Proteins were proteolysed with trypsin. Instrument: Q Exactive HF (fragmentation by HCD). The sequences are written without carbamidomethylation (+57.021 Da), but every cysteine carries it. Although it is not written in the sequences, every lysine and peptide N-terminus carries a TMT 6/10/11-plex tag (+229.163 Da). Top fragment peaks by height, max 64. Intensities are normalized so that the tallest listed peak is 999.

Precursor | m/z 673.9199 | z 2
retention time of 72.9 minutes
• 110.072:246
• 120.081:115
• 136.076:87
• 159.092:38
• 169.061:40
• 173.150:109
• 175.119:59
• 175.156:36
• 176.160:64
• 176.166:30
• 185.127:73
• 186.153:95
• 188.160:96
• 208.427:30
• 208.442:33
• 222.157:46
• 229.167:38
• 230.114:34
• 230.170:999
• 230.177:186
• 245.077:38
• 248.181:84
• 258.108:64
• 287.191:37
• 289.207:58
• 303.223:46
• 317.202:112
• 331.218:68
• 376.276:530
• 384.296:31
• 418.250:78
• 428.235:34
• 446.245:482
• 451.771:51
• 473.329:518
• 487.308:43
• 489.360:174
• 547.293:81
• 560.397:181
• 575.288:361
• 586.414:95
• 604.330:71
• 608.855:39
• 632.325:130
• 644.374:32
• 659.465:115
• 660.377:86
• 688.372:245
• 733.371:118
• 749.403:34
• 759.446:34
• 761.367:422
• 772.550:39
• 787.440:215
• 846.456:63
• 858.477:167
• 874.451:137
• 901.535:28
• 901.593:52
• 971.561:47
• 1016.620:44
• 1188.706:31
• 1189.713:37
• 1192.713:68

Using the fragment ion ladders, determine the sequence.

Precursor at m/z 673.9199 and 2+, hence neutral mass 1345.825 Da.

For the y series, read from the C-terminus and start from water plus a proton (19.018):
y1 376.276: +357.258 = K(+229.16)
y2 489.360: +113.084 = L/I
y3 560.397: +71.037 = A
y4 659.465: +99.068 = V
y5 772.550: +113.085 = L/I
y6 901.593: +129.043 = E
y7 1016.620: +115.027 = D
From the last y ion up to MH+: 330.21 = T with the terminal +229.16

b series, N-terminal end first, starting from the mass of a proton (1.007):
b1 331.218: +330.211 = T with the terminal +229.16
b2 446.245: +115.027 = D
b3 575.288: +129.043 = E
b4 688.372: +113.084 = L/I
b5 787.440: +99.068 = V
b6 858.477: +71.037 = A
b7 971.561: +113.084 = L/I
Mass difference, last b ion to MH+ minus H2O: 357.26 = K(+229.16)

Matched to TDEIVALK, 1345.822 Da calc. The mass differences alone cannot distinguish L from I.

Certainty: 99%
Peak identities: 230.170 [intact tag], 303.223 [a1], 331.218 [b1], 376.276 [y1], 418.250 [a2], 428.235 [b2-H2O], 446.245 [b2], 489.360 [y2], 547.293 [a3], 560.397 [y3], 575.288 [b3], 659.465 [y4], 660.377 [a4], 688.372 [b4], 759.446 [a5], 772.550 [y5], 787.440 [b5], 858.477 [b6], 901.593 [y6], 971.561 [b7], 1016.620 [y7]
Likely also present: SEWELPK [z=2] - 473.329 [y2], 586.414 [y3], 632.325 [b3], 761.367 [b4], 874.451 [b5], 901.535 [y5]